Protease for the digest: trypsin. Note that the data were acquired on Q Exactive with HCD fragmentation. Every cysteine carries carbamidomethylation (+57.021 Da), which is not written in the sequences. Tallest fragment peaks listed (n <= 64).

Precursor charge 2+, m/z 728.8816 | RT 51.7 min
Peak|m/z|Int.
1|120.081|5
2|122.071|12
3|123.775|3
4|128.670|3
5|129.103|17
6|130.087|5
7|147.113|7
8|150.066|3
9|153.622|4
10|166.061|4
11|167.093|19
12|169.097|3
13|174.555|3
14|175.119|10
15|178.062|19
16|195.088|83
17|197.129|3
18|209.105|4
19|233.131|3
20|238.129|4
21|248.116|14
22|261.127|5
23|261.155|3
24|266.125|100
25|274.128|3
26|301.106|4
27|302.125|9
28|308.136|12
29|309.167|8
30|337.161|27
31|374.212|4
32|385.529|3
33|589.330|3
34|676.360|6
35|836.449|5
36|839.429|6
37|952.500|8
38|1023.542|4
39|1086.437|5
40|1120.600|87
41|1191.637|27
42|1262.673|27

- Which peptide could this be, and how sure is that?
  GHAAPALYSTLAER - very high, 99%

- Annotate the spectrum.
  266.125: b3; 1120.600: y10; 195.088: b2; 337.161: b4; 1262.673: y12; 1191.637: y11; 167.093: a2; 248.116: b3-H2O; 175.119: y1; 309.167: a4; 676.360: y6; 839.429: y7; 238.129: a3; 1023.542: y9; 209.105: internal HA; 589.330: y5; 169.097: internal AP

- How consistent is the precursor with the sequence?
  Error +1.1 ppm vs. calculated m/z 728.8808.

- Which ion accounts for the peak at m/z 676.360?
  m/z 676.360: y6, the last 6 residues (STLAER), charge 1+.